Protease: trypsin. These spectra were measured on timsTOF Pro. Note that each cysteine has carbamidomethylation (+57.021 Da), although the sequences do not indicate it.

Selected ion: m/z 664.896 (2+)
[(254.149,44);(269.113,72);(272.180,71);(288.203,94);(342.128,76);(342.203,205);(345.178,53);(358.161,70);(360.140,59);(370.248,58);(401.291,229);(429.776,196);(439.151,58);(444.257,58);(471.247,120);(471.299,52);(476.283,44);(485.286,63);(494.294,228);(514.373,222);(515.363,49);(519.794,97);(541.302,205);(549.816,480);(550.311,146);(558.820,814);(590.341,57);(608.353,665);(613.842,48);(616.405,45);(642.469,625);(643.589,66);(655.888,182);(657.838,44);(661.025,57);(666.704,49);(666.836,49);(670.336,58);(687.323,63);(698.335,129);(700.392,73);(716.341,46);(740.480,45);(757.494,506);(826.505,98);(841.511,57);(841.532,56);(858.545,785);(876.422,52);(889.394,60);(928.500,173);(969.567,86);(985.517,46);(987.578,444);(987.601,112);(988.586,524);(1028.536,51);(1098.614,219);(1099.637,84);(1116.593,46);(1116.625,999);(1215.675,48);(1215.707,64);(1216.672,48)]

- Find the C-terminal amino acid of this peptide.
  R (arginine).

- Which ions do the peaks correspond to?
  288.20: y2
401.29: y3
514.37: y4
642.47: y5
757.49: y6
858.55: y7
429.78: y7²⁺
987.58: y8
494.29: y8²⁺
1116.63: y9
558.82: y9²⁺
1215.71: y10
608.35: y10²⁺
342.20: b3
471.25: b4
687.32: b6
928.50: b8
740.48: y6-NH3
370.25: y6-H2O²⁺
841.51: y7-NH3
969.57: y8-H2O
485.29: y8-H2O²⁺
1098.61: y9-H2O
549.82: y9-H2O²⁺
550.31: y9-NH3²⁺
655.89: prec-H2O²⁺
345.18: internal TDK
358.16: internal VEE
360.14: internal EET
988.59: y8 isotope

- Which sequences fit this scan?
  LVEETDKLILR (0.99)